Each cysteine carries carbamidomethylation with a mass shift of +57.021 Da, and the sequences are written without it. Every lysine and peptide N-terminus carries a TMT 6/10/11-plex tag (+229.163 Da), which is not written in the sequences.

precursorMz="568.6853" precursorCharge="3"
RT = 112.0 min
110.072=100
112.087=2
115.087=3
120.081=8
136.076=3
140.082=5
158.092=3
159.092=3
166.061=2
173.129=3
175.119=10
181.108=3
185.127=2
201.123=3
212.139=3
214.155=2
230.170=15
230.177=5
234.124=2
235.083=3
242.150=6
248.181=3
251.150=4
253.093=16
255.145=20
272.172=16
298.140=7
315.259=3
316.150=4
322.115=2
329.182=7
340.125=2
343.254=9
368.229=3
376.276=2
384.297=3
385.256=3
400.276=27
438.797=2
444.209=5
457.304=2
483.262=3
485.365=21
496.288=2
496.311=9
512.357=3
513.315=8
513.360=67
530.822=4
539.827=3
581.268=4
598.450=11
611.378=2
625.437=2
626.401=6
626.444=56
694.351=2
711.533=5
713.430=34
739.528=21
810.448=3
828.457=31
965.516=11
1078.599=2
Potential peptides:
1. LGLLLHDSIQIPR - near certain
PTMs: only the fixed ones; Formula: C75[13C]4H135N20[15N]O20; Precursor mass error: +2.6 ppm; Bond coverage: 12 of 12; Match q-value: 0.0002; Taxon: Homo sapiens; Stretches of unproven order: none
Peak assignments: 110.072 H immonium, 112.087 R-NH3 immonium, 158.092 y1-NH3, 173.129 int SI-CO, 175.119 y1, 201.123 int SI, 214.155 int IQ-CO, 230.170 intact tag, 242.150 int IQ, 251.150 int LH, 253.093 int HD, 255.145 y2-NH3, 272.172 y2, 298.140 int DSI-H2O, 315.259 a1, 316.150 int DSI, 322.115 int HDS-H2O, 329.182 int SIQ, 340.125 int HDS, 343.254 b1, 368.229 y3-NH3, 385.256 y3, 400.276 b2, 438.797 b6 2+, 444.209 int DSIQ, 483.262 y8 2+, 485.365 a3, 496.288 y4-NH3, 496.311 b7 2+, 513.315 y4, 513.360 b3, 530.822 b8-H2O 2+, 539.827 b8 2+, 598.450 a4, 626.401 y5, 626.444 b4, 711.533 a5, 713.430 y6, 739.528 b5, 810.448 y7-H2O, 828.457 y7, 965.516 y8, 1078.599 y9

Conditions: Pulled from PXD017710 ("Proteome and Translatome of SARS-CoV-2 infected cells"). This sample is of Homo sapiens origin. The sample: run type: fraction series; material: cells; fraction: 8. Proteins were subjected to digestion with trypsin. The fragmentation method was HCD, and the measurements were made on Q Exactive HF.